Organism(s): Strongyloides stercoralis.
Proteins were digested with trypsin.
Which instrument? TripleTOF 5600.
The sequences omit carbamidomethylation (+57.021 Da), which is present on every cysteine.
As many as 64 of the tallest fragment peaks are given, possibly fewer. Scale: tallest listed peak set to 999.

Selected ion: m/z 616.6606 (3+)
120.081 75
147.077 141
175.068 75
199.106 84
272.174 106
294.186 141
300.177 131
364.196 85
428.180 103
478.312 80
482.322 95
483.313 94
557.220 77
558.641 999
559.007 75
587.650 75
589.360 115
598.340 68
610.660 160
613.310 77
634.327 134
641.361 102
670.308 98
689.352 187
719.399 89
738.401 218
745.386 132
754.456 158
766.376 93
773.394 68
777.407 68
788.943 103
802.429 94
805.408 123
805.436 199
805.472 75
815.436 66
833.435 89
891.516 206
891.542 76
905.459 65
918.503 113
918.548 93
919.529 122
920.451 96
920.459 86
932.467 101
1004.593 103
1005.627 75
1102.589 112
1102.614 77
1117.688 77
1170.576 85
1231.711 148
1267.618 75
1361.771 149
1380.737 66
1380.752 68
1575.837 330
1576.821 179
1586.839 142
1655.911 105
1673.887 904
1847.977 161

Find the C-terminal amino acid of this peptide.
K, that is, lysine.

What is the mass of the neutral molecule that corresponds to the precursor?
From (m/z − 1.00728) × 3 we get 1846.960 Da.

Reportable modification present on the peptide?
No, none to report.

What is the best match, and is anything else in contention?
SSPTNDELLHLYALFK 99%

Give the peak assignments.
mz,ion
120.081,Imm-F
147.077,a2
175.068,b2
294.186,y2
428.180,PTND internal
557.220,PTNDE internal
558.641,y14+++
587.650,y15+++
610.660,parent-H2O+++
641.361,y5
670.308,PTNDEL internal
738.401,y12++
754.456,y6
891.516,y7
1004.593,y8
1117.688,y9
1361.771,y11
1576.821,y13
1655.911,y14-H2O
1673.887,y14